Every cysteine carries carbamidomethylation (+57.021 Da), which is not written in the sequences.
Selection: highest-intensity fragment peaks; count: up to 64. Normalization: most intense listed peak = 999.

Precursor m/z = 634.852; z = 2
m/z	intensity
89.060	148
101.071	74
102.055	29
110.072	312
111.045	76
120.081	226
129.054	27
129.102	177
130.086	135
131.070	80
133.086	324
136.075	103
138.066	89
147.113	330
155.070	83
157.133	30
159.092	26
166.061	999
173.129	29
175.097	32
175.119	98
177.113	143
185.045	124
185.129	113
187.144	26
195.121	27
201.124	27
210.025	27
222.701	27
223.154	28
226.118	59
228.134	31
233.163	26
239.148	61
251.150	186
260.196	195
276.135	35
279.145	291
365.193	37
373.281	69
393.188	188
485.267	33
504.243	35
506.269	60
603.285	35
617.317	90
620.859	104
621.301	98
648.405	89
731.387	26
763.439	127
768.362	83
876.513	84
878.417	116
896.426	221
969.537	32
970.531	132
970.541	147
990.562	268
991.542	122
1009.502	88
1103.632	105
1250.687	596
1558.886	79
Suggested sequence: [Formyl]-HLNLDFQLIK
Probability correct: 0.90
Alternatives: none found
Calculated monoisotopic mass: 1267.6925 Da; Explained intensity: 60%; Backbone bonds with an ion: 9 of 9; Observed mass: 1267.689 Da; Residues whose order the peaks leave open: none
Peak annotations:
* 101.071 = immonium Q
* 110.072 = immonium H
* 120.081 = immonium F
* 129.102 = y1-18
* 130.086 = y1-17
* 138.066 = a1
* 147.113 = y1
* 166.061 = b1
* 228.134 = int(LN)
* 251.150 = a2
* 260.196 = y2
* 276.135 = int(FQ)
* 279.145 = b2
* 365.193 = a3
* 373.281 = y3
* 393.188 = b3
* 504.243 = int(LDFQ)
* 506.269 = b4
* 603.285 = b5-18
* 621.301 = b5
* 648.405 = y5
* 763.439 = y6
* 768.362 = b6
* 876.513 = y7
* 878.417 = b7-18
* 896.426 = b7
* 990.562 = y8
* 1009.502 = b8
* 1103.632 = y9

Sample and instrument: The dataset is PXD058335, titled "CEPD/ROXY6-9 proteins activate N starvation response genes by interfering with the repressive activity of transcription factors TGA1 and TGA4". Taxon: Arabidopsis thaliana. Recorded for this sample: strain: Col-0; material: root; treatment: biotin 150 µM, 1 h; extract: streptavidin pull-down of biotinylated proteins. Digestion enzyme: trypsin. Data were collected on Q Exactive HF. Processing: isotope clusters collapsed and converted to charge 1; other peaks left as measured.